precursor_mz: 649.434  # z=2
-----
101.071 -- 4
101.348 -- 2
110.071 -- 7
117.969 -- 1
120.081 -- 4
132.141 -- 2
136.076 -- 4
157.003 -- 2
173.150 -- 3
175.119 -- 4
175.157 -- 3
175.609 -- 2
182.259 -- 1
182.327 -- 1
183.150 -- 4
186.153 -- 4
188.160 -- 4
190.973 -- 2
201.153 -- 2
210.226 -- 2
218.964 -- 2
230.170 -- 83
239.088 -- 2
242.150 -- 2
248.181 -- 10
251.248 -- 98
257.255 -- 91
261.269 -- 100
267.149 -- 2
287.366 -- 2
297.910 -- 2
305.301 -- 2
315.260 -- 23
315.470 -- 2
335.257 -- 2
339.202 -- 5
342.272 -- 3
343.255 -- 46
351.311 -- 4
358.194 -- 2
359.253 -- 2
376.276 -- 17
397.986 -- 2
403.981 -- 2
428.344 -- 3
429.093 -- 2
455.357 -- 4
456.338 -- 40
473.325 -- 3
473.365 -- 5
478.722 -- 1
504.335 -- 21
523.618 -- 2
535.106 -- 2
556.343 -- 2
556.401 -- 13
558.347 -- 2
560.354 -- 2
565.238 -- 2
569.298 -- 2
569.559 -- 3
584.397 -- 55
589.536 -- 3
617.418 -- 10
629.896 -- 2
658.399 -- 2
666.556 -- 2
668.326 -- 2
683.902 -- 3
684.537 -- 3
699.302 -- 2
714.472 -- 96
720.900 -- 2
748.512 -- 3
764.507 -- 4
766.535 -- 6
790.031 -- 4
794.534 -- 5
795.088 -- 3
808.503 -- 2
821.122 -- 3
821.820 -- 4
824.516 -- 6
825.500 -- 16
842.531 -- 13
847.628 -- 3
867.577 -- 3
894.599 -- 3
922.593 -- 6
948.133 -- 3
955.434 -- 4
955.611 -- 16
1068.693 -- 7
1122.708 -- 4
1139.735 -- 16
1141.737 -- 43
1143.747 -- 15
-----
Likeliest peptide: [+229.1629]-LLQPLQK[+229.1629] (99%)
PTMs: a TMT 6/10/11-plex tag on the N-terminus and a TMT 6/10/11-plex tag on K7; Formula: C55[13C]8H110N12[15N]2O14; Intensity explained: 46%; Cleavages seen: 6 of 6; Measured neutral mass: 1296.853 Da
Explained peaks: 714.47 y4, 230.17 cleaved tag, 584.40 b3, 343.26 b1, 456.34 b2, 315.26 a1, 504.34 y2, 376.28 y1, 955.61 y6, 825.50 y5-NH3, 842.53 y5, 556.40 a3, 617.42 y3, 922.59 b6, 766.54 a5, 339.20 LQP internal, 794.53 b5, 101.07 Imm-Q, 894.60 a6, 428.34 a2, 359.25 y1-NH3

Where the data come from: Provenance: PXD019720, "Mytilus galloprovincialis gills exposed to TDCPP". Organism of origin: Mytilus galloprovincialis. Digestion: trypsin. Acquisition was done on LTQ Orbitrap Elite.